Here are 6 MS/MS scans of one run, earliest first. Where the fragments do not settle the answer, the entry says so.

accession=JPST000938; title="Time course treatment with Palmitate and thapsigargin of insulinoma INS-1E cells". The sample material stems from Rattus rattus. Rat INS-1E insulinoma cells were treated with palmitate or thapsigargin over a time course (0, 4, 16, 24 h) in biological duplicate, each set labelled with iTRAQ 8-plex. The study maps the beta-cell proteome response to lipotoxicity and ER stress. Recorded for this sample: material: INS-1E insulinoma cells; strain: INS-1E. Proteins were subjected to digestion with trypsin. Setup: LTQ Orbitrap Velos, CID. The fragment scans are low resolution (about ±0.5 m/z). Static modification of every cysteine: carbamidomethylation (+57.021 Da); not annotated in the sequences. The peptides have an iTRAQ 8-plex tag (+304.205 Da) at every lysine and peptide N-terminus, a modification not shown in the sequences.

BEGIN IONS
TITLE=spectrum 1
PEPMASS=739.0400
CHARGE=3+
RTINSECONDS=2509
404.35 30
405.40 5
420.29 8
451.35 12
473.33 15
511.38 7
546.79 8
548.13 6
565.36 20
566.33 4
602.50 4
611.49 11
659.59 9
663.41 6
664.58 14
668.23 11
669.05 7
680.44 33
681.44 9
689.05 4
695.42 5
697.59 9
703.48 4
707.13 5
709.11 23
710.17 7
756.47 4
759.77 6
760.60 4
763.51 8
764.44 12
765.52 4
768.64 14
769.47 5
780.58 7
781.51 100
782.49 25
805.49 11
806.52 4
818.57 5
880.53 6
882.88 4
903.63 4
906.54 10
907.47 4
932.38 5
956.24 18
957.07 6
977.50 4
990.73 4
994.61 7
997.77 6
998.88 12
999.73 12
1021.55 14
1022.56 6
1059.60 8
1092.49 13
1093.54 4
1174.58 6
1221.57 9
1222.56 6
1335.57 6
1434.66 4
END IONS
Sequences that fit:
* VCP(ox)QTDAENVTDNK (fair, 70%)
Precursor neutral mass: 2214.098 Da
Identified fragments: [(451.35, "y1"), (565.36, "y2"), (680.44, "y3"), (781.51, "y4"), (880.53, "y5"), (994.61, "y6"), (404.35, "b1"), (805.49, "b4"), (906.54, "b5"), (1021.55, "b6"), (1092.49, "b7"), (546.79, "b7²⁺"), (1221.57, "b8"), (611.49, "b8²⁺"), (1335.57, "b9"), (668.23, "b9²⁺"), (1434.66, "b10"), (768.64, "b11²⁺"), (882.88, "b13²⁺"), (663.41, "y3-NH3"), (763.51, "y4-H2O"), (764.44, "y4-NH3"), (659.59, "b9-H2O²⁺"), (709.11, "b10-H2O²⁺"), (405.40, "b1 M+1"), (566.33, "y2 M+1"), (681.44, "y3 M+1"), (765.52, "y4-NH3 M+1"), (782.49, "y4 M+1"), (806.52, "b4 M+1"), (907.47, "b5 M+1"), (1022.56, "b6 M+1"), (1093.54, "b7 M+1"), (1222.56, "b8 M+1")]

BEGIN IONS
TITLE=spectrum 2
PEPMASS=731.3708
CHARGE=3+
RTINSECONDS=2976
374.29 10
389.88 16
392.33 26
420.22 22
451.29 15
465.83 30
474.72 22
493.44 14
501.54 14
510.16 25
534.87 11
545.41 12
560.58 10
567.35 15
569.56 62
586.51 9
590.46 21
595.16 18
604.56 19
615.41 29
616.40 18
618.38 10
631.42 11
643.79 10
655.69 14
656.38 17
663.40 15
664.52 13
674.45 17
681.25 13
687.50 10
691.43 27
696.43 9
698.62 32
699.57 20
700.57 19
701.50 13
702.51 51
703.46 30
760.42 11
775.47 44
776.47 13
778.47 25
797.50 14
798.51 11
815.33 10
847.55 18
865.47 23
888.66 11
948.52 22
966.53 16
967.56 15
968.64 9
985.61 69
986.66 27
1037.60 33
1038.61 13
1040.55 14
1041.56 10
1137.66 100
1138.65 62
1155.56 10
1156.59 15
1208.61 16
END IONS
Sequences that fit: no reliable match
Precursor neutral mass: 2191.091 Da

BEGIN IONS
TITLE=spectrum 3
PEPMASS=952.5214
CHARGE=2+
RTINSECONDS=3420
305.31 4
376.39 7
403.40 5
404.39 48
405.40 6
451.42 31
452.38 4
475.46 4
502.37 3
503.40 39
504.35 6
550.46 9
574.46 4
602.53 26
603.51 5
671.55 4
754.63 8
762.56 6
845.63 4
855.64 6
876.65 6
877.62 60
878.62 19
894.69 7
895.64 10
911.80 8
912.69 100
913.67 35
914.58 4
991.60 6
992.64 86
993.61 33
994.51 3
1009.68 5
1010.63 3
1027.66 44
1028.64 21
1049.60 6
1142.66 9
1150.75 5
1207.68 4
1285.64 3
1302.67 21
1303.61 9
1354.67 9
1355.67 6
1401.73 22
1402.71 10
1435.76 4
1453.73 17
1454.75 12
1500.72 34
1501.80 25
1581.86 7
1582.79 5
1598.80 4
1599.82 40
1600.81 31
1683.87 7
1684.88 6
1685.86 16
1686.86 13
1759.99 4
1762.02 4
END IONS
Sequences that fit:
* VVVCDN(deam)GTGFVK (firm, 99%)
Monoisotopic mass: 1903.0335 Da
Precursor neutral mass: 1903.028 Da
Identified fragments: [(451.42, "y1"), (550.46, "y2"), (754.63, "y4"), (855.64, "y5"), (912.69, "y6"), (1027.66, "y7"), (1142.66, "y8"), (1302.67, "y9"), (1401.73, "y10"), (1500.72, "y11"), (404.39, "b1"), (503.40, "b2"), (602.53, "b3"), (762.56, "b4"), (877.62, "b5"), (992.64, "b6"), (1049.60, "b7"), (1150.75, "b8"), (1207.68, "b9"), (1354.67, "b10"), (1453.73, "b11"), (894.69, "y6-H2O"), (895.64, "y6-NH3"), (1009.68, "y7-H2O"), (1285.64, "y9-NH3"), (1435.76, "b11-H2O"), (376.39, "a1"), (475.46, "a2"), (574.46, "a3"), (405.40, "b1 M+1"), (452.38, "y1 M+1"), (504.35, "b2 M+1"), (603.51, "b3 M+1"), (878.62, "b5 M+1"), (913.67, "y6 M+1"), (993.61, "b6 M+1"), (1028.64, "y7 M+1"), (1303.61, "y9 M+1"), (1355.67, "b10 M+1"), (1402.71, "y10 M+1"), (1454.75, "b11 M+1"), (1501.80, "y11 M+1")]

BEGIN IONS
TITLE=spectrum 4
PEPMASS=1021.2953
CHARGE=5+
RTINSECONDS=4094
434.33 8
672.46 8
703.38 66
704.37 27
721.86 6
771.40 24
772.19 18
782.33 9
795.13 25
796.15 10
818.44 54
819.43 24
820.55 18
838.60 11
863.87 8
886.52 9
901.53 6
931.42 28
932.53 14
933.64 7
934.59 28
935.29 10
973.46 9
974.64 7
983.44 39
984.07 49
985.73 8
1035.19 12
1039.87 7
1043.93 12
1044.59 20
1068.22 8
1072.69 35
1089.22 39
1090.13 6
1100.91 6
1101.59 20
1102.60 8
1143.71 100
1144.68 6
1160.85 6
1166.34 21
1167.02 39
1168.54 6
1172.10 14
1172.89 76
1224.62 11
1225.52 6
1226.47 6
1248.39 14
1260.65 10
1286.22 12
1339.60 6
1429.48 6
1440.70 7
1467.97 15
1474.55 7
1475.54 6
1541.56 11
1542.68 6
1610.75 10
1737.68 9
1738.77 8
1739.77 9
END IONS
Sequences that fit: unassigned
Precursor neutral mass: 5101.440 Da

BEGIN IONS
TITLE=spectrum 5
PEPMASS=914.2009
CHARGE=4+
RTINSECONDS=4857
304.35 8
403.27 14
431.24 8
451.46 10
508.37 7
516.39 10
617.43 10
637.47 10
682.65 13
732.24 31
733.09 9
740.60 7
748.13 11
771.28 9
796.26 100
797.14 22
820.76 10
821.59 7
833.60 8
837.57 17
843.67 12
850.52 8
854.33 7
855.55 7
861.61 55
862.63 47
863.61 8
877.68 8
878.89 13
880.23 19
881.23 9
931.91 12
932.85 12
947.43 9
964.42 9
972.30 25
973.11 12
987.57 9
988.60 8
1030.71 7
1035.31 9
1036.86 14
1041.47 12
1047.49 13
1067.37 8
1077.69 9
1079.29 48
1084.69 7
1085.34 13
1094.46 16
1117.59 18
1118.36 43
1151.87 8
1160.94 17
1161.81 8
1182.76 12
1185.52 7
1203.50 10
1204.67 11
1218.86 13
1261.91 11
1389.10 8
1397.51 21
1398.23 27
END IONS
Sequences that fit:
* TVCIYGHLDVQPAALEDGW(diox)DSEPFTLVER (good, 85%)
Monoisotopic mass: 3652.7662 Da
Precursor neutral mass: 3652.774 Da
Identified fragments: [(304.35, "y2"), (403.27, "y3"), (516.39, "y4"), (617.43, "y5"), (861.61, "y7"), (431.24, "y7²⁺"), (1077.69, "y9"), (1203.50, "y21²⁺"), (682.65, "b9²⁺"), (732.24, "b10²⁺"), (796.26, "b11²⁺"), (972.30, "b15²⁺"), (1036.86, "b16²⁺"), (1094.46, "b17²⁺"), (1397.51, "b22²⁺"), (1117.59, "b7-H2O"), (637.47, "a3"), (880.23, "b13²⁺ or y23-H2O³⁺")]

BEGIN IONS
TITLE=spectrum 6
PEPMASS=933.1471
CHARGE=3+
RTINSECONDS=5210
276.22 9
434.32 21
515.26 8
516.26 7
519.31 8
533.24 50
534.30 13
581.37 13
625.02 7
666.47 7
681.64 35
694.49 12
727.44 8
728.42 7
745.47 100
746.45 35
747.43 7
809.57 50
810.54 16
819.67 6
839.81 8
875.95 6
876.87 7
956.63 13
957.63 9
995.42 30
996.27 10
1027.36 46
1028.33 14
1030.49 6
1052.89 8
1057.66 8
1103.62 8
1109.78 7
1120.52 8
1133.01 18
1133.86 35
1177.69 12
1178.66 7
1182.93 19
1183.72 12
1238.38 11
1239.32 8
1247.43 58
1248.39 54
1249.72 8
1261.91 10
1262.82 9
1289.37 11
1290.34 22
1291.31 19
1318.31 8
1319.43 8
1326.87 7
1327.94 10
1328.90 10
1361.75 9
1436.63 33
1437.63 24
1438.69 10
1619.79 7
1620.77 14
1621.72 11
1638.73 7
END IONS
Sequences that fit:
* EFLDFFW(diox)DIAKPDQETR (good, 85%)
Monoisotopic mass: 2796.4220 Da
Precursor neutral mass: 2796.419 Da
Identified fragments: [(276.22, "y2"), (533.24, "y4"), (745.47, "y6"), (1177.69, "y7"), (625.02, "y8²⁺"), (1361.75, "y9"), (681.64, "y9²⁺"), (995.42, "y13²⁺"), (1052.89, "y14²⁺"), (1182.93, "y16²⁺"), (434.32, "b1"), (581.37, "b2"), (694.49, "b3"), (809.57, "b4"), (956.63, "b5"), (1103.62, "b6"), (1436.63, "b8"), (1620.77, "b10"), (1027.36, "b11²⁺"), (1133.01, "b13²⁺"), (1261.91, "b15²⁺"), (515.26, "y4-H2O"), (727.44, "y6-H2O"), (666.47, "a3"), (534.30, "y4 M+1"), (746.45, "y6 M+1"), (810.54, "b4 M+1"), (957.63, "b5 M+1"), (1178.66, "y7 M+1"), (1437.63, "b8 M+1"), (1621.72, "b10 M+1")]